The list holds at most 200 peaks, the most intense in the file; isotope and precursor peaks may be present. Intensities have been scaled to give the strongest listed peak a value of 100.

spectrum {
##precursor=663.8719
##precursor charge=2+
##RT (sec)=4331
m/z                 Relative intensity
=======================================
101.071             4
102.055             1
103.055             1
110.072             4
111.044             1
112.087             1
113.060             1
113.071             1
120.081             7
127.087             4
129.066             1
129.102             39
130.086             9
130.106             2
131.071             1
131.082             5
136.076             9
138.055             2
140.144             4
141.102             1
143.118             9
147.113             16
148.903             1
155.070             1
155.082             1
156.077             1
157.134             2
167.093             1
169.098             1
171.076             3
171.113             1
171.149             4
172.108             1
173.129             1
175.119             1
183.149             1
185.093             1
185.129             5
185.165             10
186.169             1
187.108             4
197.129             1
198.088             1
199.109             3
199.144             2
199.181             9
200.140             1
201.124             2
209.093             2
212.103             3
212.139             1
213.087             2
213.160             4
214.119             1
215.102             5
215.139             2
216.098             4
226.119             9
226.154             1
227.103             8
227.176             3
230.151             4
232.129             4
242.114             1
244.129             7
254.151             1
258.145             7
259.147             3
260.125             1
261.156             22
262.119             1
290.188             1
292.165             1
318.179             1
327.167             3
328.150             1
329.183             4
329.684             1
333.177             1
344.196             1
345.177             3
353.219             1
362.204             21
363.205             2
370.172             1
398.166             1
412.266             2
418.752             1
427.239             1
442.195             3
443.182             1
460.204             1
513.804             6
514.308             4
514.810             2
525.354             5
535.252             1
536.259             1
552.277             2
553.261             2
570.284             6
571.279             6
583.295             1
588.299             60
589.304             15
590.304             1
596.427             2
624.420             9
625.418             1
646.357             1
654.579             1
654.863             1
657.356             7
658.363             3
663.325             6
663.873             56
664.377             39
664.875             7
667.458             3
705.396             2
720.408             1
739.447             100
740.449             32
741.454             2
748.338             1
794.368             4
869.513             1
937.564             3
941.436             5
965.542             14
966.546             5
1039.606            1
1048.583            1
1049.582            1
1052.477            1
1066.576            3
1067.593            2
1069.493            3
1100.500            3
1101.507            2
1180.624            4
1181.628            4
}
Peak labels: 102.055 = immonium E, 112.087 = immonium R-NH3, 129.102 = y1-H2O, 130.086 = y1-NH3, 130.106 = y1-H2O 13C, 147.113 = y1, 171.149 = int. VV-CO, 185.093 = int. DP-CO, 185.165 = int. VI-CO, 186.169 = int. VI-CO 13C, 187.108 = int. VD-CO, 198.088 = int. TN-H2O, 199.109 = int. PE-CO, 199.144 = int. VV, 209.093 = int. PE-H2O, 213.087 = int. DP, 213.160 = int. VI, 215.102 = int. VD, 216.098 = int. TN, 227.103 = int. PE, 244.129 = y2-NH3, 261.156 = y2, 328.150 = int. PET, 344.196 = y3-H2O, 345.177 = y3-NH3, 362.204 = y3, 363.205 = y3 13C, 412.266 = b3, 418.752 = b7++, 442.195 = int. PETN, 525.354 = b4, 570.284 = y5-H2O, 588.299 = y5, 589.304 = y5 13C, 590.304 = y5 13C2, 596.427 = a5, 624.420 = b5, 625.418 = b5 13C, 654.863 = prec-H2O++, 663.873 = prec++, 664.377 = prec++ 13C, 664.875 = prec++ 13C2, 739.447 = b6, 740.449 = b6 13C, 741.454 = b6 13C2, 965.542 = b8, 966.546 = b8 13C, 1048.583 = b9-H2O, 1049.582 = b9-H2O 13C, 1180.624 = b10, 1181.628 = b10 13C
Match: (+57.02)-RVVIVDPETNK - likely, 65%
Observed mass: 1325.729 Da

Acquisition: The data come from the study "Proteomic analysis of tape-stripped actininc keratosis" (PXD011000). Organism(s): Homo sapiens. The sample: material: skin stratum corneum (tape strip); clinical group: actinic keratosis lesion. The digest was prepared with trypsin. Instrument: Q Exactive, HCD.